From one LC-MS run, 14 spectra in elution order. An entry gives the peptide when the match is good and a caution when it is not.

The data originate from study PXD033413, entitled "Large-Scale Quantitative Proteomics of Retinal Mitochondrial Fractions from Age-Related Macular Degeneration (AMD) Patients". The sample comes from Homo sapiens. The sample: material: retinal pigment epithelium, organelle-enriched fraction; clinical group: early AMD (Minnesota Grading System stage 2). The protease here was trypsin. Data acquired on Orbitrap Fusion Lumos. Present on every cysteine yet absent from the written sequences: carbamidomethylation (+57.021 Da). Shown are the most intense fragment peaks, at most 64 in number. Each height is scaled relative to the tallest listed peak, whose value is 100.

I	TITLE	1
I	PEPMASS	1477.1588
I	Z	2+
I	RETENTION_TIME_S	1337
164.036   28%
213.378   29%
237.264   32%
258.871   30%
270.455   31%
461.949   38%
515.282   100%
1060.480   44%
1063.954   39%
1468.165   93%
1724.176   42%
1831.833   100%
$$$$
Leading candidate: ESSTESSQSAKPVSGQDTSGNTEGSPAAEK, probability 0.60
Peak labels: 515.282 y5; 1060.480 y11; 1468.165 precursor-H2O++; 1831.833 y19

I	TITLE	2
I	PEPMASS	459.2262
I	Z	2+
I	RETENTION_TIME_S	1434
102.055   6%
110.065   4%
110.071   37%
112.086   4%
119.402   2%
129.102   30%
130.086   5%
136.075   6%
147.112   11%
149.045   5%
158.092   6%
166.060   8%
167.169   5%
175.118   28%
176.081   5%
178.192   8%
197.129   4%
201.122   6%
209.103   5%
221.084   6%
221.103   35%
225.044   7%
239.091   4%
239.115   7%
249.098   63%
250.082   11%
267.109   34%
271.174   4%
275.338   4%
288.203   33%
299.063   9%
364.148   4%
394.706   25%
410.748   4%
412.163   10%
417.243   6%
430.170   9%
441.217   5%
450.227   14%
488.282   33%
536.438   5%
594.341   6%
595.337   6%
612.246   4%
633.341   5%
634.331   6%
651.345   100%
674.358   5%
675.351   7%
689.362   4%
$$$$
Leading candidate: EHYAELR, probability 0.99
Share of listed intensity explained: 64%; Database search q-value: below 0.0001; Residues whose order the peaks leave open: none
Peak labels: 102.055 a1; 110.071 imm H; 112.086 imm R-NH3; 136.075 imm Y; 158.092 y1-NH3; 175.118 y1; 239.115 a2; 249.098 b2-H2O; 267.109 b2; 271.174 y2-NH3; 288.203 y2; 364.148 int(YAE); 394.706 y6++; 412.163 b3-H2O; 417.243 y3; 430.170 b3; 488.282 y4; 612.246 b5-H2O; 633.341 y5-H2O; 651.345 y5

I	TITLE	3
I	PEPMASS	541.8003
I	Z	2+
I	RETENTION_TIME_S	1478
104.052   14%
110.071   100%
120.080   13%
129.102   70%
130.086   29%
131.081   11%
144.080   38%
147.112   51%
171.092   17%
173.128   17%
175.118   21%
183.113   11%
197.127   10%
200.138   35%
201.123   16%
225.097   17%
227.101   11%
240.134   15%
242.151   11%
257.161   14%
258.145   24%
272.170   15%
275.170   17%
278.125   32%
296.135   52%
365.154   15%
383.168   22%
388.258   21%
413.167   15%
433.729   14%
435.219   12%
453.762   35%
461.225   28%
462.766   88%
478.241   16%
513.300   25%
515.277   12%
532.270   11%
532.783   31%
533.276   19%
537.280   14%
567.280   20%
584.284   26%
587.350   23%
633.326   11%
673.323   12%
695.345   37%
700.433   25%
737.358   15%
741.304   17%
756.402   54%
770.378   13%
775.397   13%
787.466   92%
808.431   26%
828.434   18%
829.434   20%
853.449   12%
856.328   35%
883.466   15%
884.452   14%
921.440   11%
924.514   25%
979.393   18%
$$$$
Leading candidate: SAHSIAQLQK, probability 0.99
Share of listed intensity explained: 55%; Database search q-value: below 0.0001; Residues whose order the peaks leave open: S1-A2, A6-Q7
Peak labels: 110.071 imm H; 129.102 y1-H2O; 130.086 y1-NH3; 131.081 a2; 147.112 y1; 173.128 int(SI-CO); 183.113 int(SI-H2O); 201.123 int(SI); 225.097 int(HS); 242.151 int(QL); 257.161 y2-H2O; 258.145 y2-NH3; 275.170 y2; 278.125 b3-H2O; 296.135 b3; 365.154 b4-H2O; 383.168 b4; 388.258 y3; 453.762 y8-H2O++; 462.766 y8++; 478.241 b5-H2O; 587.350 y5; 695.345 b7; 700.433 y6; 787.466 y7; 808.431 b8

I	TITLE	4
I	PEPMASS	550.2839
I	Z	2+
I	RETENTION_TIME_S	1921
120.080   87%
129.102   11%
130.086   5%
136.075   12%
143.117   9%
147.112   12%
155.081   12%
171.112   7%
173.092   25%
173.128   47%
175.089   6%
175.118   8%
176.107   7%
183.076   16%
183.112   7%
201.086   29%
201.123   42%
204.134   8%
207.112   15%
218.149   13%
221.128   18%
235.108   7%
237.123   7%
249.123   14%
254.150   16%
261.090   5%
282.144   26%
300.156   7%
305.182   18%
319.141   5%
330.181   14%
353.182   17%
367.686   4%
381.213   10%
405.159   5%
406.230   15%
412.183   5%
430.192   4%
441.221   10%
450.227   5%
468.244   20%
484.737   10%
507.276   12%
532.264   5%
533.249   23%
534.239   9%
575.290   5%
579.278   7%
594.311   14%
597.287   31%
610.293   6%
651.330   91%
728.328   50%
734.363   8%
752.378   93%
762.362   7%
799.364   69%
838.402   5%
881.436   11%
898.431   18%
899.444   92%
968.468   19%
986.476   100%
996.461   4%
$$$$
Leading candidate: ISFTGSTTTGK, probability 0.99
Share of listed intensity explained: 61%; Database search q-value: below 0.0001; Residues whose order the peaks leave open: none
Peak labels: 120.080 imm F; 129.102 y1-H2O; 130.086 y1-NH3; 147.112 y1; 173.128 a2; 183.112 b2-H2O; 201.123 b2; 204.134 y2; 207.112 int(SF-CO); 221.128 int(FT-CO); 235.108 int(SF); 249.123 int(FT); 305.182 y3; 330.181 b3-H2O; 367.686 y8-H2O++; 406.230 y4; 441.221 y9-H2O++; 450.227 y9++; 484.737 y10-H2O++; 507.276 y5; 594.311 y6; 651.330 y7; 734.363 y8-H2O; 752.378 y8; 881.436 y9-H2O; 899.444 y9; 968.468 y10-H2O; 986.476 y10

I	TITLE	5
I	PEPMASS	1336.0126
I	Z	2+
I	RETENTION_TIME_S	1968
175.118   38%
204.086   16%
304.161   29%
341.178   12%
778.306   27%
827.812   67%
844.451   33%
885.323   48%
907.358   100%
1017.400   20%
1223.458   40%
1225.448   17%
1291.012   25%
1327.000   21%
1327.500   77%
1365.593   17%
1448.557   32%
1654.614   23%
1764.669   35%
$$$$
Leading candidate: WAVCNGVDDCRDNSDEQGCEER, probability 0.90
Share of listed intensity explained: 82%; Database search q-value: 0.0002; Residues whose order the peaks leave open: W1-D8, C10-D12, N13-D15, Q17-E20
Peak labels: 175.118 y1; 304.161 y2; 778.306 y6; 827.812 y13++; 885.323 y14++; 907.358 y7; 1017.400 b9; 1223.458 y10; 1327.000 precursor-H2O++; 1327.500 precursor-NH3++; 1448.557 b12; 1654.614 y13; 1764.669 b15

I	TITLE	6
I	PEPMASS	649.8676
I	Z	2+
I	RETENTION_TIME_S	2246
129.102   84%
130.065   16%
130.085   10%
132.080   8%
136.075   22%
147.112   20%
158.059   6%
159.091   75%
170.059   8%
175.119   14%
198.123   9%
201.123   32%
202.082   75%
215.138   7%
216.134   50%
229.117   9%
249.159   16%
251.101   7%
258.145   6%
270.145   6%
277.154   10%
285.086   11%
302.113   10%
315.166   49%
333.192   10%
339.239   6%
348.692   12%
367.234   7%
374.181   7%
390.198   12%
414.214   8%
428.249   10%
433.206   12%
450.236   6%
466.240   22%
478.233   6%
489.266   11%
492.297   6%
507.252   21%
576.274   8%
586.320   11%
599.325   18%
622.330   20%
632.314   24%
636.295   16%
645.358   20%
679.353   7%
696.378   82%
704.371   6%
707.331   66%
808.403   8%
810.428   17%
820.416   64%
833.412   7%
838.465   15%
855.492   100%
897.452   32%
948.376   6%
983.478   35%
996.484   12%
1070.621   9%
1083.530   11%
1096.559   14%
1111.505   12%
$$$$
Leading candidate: DLSKPIGVVNEK, probability 0.99
Share of listed intensity explained: 26%; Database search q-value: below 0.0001; Residues whose order the peaks leave open: D1-L2, P5-I6, G7-V8, N10-E11
Peak labels: 129.102 y1-H2O; 130.085 y1-NH3; 147.112 y1; 201.123 a2; 229.117 b2; 258.145 y2-H2O; 390.198 y3; 428.249 y8++; 489.266 y4; 492.297 y9++; 645.358 y6; 838.465 y8-NH3; 855.492 y8; 1070.621 y10
Likely co-fragmented peptide: WDYEKNEWK [z=2] - 302.113 b2; 333.192 y2; 576.274 y4; 704.371 y5; 833.412 y6; 996.484 y7; 1111.505 y8

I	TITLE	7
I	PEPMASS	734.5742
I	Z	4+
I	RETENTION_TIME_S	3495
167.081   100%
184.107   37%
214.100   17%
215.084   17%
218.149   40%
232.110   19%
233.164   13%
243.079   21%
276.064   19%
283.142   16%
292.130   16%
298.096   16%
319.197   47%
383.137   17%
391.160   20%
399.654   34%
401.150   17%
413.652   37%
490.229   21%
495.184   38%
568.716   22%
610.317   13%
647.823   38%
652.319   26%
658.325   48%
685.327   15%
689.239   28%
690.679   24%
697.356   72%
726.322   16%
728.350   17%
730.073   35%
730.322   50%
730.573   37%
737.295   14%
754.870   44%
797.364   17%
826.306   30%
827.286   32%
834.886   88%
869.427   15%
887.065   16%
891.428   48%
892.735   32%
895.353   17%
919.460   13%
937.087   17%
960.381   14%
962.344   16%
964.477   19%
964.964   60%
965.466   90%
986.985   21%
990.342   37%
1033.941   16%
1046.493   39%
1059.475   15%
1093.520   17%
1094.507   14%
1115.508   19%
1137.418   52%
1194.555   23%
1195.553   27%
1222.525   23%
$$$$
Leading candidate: QMGTECHYFICDVGNREEVYQTAK, probability 0.90
Share of listed intensity explained: 58%; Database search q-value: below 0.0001; Residues whose order the peaks leave open: Q1-M2, G3-H7, G14-V19, Y20-Q21, A23-K24
Peak labels: 218.149 y2; 232.110 a2; 243.079 b2-NH3; 276.064 int(CD); 292.130 int(YQ); 298.096 int(CH); 319.197 y3; 401.150 b4-NH3; 413.652 b7-H2O++; 495.184 b8-H2O++; 568.716 b9-H2O++; 610.317 y5; 647.823 y11++; 689.239 b6-H2O; 697.356 y12++; 730.073 precursor-H2O++++; 730.322 precursor-NH3++++; 730.573 precursor-NH3++++ iso1; 754.870 y13++; 827.286 b7-NH3; 834.886 y14++; 891.428 y15++; 892.735 y22+++; 964.964 y16++; 965.466 y16++ iso1; 990.342 b8-NH3; 1046.493 y17++; 1137.418 b9-NH3

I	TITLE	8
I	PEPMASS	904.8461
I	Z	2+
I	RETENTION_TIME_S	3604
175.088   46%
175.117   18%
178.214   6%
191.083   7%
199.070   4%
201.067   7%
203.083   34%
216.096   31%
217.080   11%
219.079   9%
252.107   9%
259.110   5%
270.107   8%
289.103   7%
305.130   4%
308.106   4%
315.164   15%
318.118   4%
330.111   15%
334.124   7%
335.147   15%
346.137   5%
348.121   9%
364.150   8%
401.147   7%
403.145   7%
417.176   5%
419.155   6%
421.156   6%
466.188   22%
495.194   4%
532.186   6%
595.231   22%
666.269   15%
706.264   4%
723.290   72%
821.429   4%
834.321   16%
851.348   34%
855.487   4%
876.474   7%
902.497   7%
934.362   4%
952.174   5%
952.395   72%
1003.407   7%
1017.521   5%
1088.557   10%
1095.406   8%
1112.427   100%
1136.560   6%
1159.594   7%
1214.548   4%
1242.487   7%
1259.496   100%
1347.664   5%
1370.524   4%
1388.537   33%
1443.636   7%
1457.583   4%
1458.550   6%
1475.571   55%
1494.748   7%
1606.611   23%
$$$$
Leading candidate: AMMSEFCTQGAEMCR, probability 0.99
Share of listed intensity explained: 80%; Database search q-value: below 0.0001; Residues whose order the peaks leave open: A1-M2
Peak labels: 175.088 a2; 175.117 y1; 191.083 int(MS-CO); 199.070 int(SE-H2O); 201.067 int(MS-H2O); 203.083 b2; 217.080 int(SE); 219.079 int(MS); 308.106 int(FC); 318.118 y2-NH3; 330.111 int(MSE-H2O); 334.124 b3; 335.147 y2; 346.137 int(SEF-H2O); 348.121 int(MSE); 364.150 int(SEF); 403.145 b4-H2O; 417.176 y7-H2O++; 421.156 b4; 466.188 y3; 532.186 b5-H2O; 595.231 y4; 666.269 y5; 706.264 y6-NH3; 723.290 y6; 834.321 y7-NH3; 851.348 y7; 952.395 y8; 1095.406 y9-NH3; 1112.427 y9; 1259.496 y10; 1370.524 y11-H2O; 1388.537 y11; 1458.550 y12-NH3; 1475.571 y12; 1606.611 y13
Likely co-fragmented peptide: SQVFSTAADGQTQVEIK [z=2] - 216.096 b2; 315.164 b3; 902.497 y8; 1017.521 y9; 1088.557 y10; 1159.594 y11; 1347.664 y13; 1494.748 y14

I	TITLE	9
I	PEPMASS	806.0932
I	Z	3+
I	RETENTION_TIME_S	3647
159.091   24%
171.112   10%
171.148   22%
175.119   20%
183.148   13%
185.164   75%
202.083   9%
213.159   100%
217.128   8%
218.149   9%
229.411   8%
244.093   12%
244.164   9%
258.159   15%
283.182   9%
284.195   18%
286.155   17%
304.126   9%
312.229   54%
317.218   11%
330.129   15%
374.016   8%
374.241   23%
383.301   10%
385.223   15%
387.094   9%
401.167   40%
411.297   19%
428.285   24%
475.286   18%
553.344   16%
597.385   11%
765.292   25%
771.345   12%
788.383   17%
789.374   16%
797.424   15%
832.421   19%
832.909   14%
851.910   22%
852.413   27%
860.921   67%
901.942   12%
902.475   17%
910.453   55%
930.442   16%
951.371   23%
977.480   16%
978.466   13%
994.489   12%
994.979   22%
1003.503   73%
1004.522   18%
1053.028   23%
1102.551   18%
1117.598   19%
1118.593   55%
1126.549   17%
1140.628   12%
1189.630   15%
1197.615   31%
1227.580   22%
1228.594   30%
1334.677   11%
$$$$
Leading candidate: IVVVWVGTNNHGHTAEQVTGGIK, probability 0.99
Share of listed intensity explained: 55%; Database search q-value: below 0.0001; Residues whose order the peaks leave open: I1-V2, T8-N10, G12-V18, G21-K23
Peak labels: 159.091 imm W; 171.112 int(GI); 185.164 a2; 213.159 b2; 258.159 int(VW-CO); 286.155 int(VW); 312.229 b3; 317.218 y3; 374.241 y4; 383.301 a4; 385.223 int(VVW); 411.297 b4; 475.286 y5; 832.421 y16++; 851.910 y17-H2O++; 852.413 y17-NH3++; 860.921 y17++; 901.942 y18-NH3++; 910.453 y18++; 994.489 y19-H2O++; 994.979 y19-NH3++; 1003.503 y19++; 1053.028 y20++; 1102.551 y21++; 1197.615 y12; 1334.677 y13

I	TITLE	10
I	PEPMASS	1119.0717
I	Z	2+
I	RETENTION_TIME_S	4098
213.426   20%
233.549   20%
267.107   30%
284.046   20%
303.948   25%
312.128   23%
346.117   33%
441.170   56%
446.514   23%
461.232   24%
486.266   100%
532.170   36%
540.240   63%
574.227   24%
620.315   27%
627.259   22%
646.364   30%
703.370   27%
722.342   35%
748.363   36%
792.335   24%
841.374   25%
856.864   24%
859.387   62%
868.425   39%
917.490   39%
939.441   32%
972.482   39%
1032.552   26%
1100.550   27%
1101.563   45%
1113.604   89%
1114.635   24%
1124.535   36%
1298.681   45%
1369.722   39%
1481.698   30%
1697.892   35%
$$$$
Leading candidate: SSHEVSLQAGQPVTILEAQDK, probability 0.90
Share of listed intensity explained: 42%; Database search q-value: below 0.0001; Residues whose order the peaks leave open: S1-H3, L7-Q8, G10-Q11, P12-V13, T14-E17, A18-K21
Peak labels: 267.107 int(HE); 312.128 b3; 441.170 b4; 461.232 y4; 540.240 b5; 627.259 b6; 722.342 b7-H2O; 917.490 y8; 939.441 b9; 1113.604 y10; 1124.535 b11; 1298.681 y12; 1369.722 y13; 1697.892 y16

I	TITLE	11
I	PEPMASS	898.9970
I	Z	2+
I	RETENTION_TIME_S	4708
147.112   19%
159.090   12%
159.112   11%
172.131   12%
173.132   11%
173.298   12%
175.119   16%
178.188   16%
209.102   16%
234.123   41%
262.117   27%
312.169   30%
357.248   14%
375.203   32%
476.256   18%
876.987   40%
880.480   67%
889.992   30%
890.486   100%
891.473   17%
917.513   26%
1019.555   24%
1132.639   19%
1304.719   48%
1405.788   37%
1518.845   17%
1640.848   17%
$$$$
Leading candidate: NFLTTAIRPHGIFGPR, probability 0.90
Share of listed intensity explained: 73%; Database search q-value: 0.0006; Residues whose order the peaks leave open: N1-F2, T5-R8, P9-P15
Peak labels: 175.119 y1; 234.123 a2; 262.117 b2; 312.169 y3-NH3; 375.203 b3; 476.256 b4; 880.480 y8; 889.992 precursor-H2O++; 890.486 precursor-NH3++; 917.513 b8; 1019.555 y9-NH3; 1132.639 y10-NH3; 1304.719 b12-NH3; 1405.788 y13-NH3; 1518.845 y14-NH3

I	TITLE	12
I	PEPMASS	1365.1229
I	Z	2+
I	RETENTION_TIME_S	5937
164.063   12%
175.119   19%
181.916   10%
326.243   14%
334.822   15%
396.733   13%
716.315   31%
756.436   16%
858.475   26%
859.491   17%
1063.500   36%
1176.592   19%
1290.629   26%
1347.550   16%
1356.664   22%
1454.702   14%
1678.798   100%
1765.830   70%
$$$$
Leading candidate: WTCTQSSISPQYNICEQMVQIR, probability 0.90
Share of listed intensity explained: 57%; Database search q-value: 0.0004; Residues whose order the peaks leave open: W1-I8, P10-Y12, C15-I21
Peak labels: 175.119 y1; 1063.500 y8; 1176.592 y9; 1290.629 y10; 1678.798 y13; 1765.830 y14

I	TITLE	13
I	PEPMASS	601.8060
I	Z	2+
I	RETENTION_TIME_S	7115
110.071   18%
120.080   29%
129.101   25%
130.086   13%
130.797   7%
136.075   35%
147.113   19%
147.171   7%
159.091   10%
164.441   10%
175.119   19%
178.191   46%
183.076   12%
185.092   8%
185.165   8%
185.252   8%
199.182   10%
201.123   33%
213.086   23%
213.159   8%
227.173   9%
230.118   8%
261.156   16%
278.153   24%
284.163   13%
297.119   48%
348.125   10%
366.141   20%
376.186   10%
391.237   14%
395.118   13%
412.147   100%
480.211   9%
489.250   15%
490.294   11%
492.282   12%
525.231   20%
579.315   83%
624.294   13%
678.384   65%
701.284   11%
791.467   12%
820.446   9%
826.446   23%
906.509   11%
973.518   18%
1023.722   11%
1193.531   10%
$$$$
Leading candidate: [Gln->pyro-Glu]-QANDLVSTLMK, probability 0.99
Share of listed intensity explained: 51%; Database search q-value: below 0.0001; Residues whose order the peaks leave open: Q1-A2
Peak labels: 129.101 y1-H2O; 130.086 y1-NH3; 147.113 y1; 183.076 b2; 185.165 int(LV-CO); 213.159 int(LV); 278.153 y2; 297.119 b3; 391.237 y3; 395.118 b4-NH3; 412.147 b4; 492.282 y4; 525.231 b5; 579.315 y5; 624.294 b6; 678.384 y6; 791.467 y7

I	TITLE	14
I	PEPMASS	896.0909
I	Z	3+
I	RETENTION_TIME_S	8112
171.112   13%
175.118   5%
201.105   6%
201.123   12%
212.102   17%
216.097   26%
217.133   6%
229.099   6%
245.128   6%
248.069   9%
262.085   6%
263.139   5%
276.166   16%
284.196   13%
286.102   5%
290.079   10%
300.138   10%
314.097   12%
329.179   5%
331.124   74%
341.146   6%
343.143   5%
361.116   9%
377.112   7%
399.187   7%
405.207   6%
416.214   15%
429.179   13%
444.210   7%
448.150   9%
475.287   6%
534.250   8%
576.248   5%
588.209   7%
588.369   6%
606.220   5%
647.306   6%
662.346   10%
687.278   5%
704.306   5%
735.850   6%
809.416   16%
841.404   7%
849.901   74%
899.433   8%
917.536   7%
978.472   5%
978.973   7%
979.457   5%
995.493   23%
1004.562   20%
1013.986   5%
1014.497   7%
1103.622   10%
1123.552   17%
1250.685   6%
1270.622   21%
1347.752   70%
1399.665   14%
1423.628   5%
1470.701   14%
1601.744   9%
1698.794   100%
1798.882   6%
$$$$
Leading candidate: GILSCEASAVPMAEFQWFKEETR, probability 0.99
Share of listed intensity explained: 58%; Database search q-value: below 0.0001; Residues whose order the peaks leave open: G1-I2, S4-E6, S8-A9
Peak labels: 171.112 b2; 175.118 y1; 201.105 int(PM-CO); 201.123 int(LS); 229.099 int(PM); 248.069 int(SC); 262.085 int(CE-CO); 276.166 y2; 284.196 b3; 290.079 int(CE); 300.138 int(PMA); 329.179 int(ASAV); 361.116 int(CEA); 377.112 int(SCE); 405.207 y3; 429.179 int(PMAE); 448.150 int(SCEA); 534.250 y4; 576.248 int(PMAEF); 662.346 y5; 704.306 int(PMAEFQ); 735.850 y11++; 809.416 y6; 849.901 y13++; 899.433 y14++; 978.472 y16++; 978.973 y16++ iso1; 995.493 y7; 1013.986 y17++; 1123.552 y8; 1270.622 y9; 1399.665 y10; 1470.701 y11; 1601.744 y12; 1698.794 y13